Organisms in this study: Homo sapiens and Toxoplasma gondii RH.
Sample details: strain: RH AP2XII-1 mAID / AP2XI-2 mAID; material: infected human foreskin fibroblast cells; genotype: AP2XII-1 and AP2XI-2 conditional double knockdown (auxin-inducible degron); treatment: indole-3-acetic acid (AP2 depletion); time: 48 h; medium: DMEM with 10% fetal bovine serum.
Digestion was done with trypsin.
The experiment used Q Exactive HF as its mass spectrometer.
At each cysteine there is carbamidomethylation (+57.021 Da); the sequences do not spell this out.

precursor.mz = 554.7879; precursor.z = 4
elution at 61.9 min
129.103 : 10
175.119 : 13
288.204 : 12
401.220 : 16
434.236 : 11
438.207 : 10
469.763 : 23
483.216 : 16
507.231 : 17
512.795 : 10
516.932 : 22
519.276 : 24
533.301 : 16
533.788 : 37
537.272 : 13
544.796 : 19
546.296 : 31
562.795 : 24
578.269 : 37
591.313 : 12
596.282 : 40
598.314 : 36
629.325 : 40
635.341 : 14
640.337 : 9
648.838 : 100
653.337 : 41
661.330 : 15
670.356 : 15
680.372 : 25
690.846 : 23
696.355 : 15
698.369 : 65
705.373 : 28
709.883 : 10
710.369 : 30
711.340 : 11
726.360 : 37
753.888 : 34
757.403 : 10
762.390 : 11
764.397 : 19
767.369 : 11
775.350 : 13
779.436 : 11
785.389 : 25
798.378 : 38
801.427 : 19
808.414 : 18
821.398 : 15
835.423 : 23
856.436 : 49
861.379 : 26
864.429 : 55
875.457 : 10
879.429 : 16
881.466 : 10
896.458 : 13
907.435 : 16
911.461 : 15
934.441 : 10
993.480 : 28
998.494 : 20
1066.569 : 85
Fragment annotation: 175.12 is y1, 438.21 is b5, 469.76 is y7(2+), 507.23 is b6-H2O, 562.80 is y9(2+), 578.27 is b7-H2O, 596.28 is b7, 598.31 is y10(2+), 648.84 is y11(2+), 696.36 is b15(2+), 698.37 is y12(2+), 753.89 is y13-NH3(2+), 762.39 is y13(2+), 808.41 is y6-NH3, 821.40 is b9, 934.44 is b19-H2O(2+)
Ranking:
- ASHAASAPQVTAADIEDLHRR (0.99)
Modifications: none
Molecular formula: C92H150N32O32
Monoisotopic mass: 2215.1094 Da
Backbone bonds with an ion: 10 of 20
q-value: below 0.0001
Taxon: Toxoplasma gondii
Residues the ladder does not order: A1-A5, S6-A7, A13-D14, E16-R20